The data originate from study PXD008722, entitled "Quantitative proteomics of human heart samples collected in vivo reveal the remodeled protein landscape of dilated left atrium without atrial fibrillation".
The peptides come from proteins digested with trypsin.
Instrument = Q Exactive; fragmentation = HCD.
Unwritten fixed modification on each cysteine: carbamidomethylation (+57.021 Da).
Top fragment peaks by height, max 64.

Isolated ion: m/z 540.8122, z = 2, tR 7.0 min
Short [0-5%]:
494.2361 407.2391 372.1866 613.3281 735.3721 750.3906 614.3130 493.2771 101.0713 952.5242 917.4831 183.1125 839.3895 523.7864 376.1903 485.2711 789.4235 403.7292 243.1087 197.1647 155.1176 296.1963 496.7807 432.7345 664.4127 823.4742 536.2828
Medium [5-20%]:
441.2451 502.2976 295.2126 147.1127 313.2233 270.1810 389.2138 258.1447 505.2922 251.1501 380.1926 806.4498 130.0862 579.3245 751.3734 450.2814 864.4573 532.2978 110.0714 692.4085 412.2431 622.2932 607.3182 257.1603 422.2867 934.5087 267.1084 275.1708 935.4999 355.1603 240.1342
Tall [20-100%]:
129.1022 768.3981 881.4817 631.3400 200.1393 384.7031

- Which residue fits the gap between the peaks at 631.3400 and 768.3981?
  The gap amounts to 137.0581; the matching residue is histidine (H) at residue mass 137.0589.

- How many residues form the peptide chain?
  The peptide has 9 residues.

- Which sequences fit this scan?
  AKLHELNQK
Certainty: 99%

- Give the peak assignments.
  - 101.0713: Imm-Q
- 110.0714: Imm-H
- 129.1022: y1-H2O
- 130.0862: y1-NH3
- 147.1127: y1
- 183.1125: b2-NH3
- 200.1393: b2
- 243.1087: internal NQ
- 251.1501: internal LH
- 257.1603: y2-H2O
- 258.1447: y2-NH3
- 267.1084: internal HE
- 275.1708: y2
- 295.2126: b3-H2O
- 296.1963: b3-NH3
- 313.2233: b3
- 372.1866: y3-NH3
- 376.1903: y6-NH3^2
- 380.1926: internal LHE
- 384.7031: y6^2
- 389.2138: y3
- 403.7292: b7^2
- 422.2867: a4
- 432.7345: y7-NH3^2
- 441.2451: y7^2
- 450.2814: b4
- 485.2711: y4-NH3
- 493.2771: internal LHEL
- 494.2361: internal HELN
- 496.7807: y8-NH3^2
- 502.2976: y4
- 505.2922: y8^2
- 532.2978: prec-NH3^2
- 579.3245: b5
- 613.3281: y5-H2O
- 614.3130: y5-NH3
- 631.3400: y5
- 664.4127: a6
- 692.4085: b6
- 750.3906: y6-H2O
- 751.3734: y6-NH3
- 768.3981: y6
- 789.4235: b7-NH3
- 806.4498: b7
- 864.4573: y7-NH3
- 881.4817: y7
- 917.4831: b8-NH3
- 934.5087: b8

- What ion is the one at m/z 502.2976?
  The ion y4 accounts for m/z 502.2976: the last 4 residues (LNQK), charge 1+.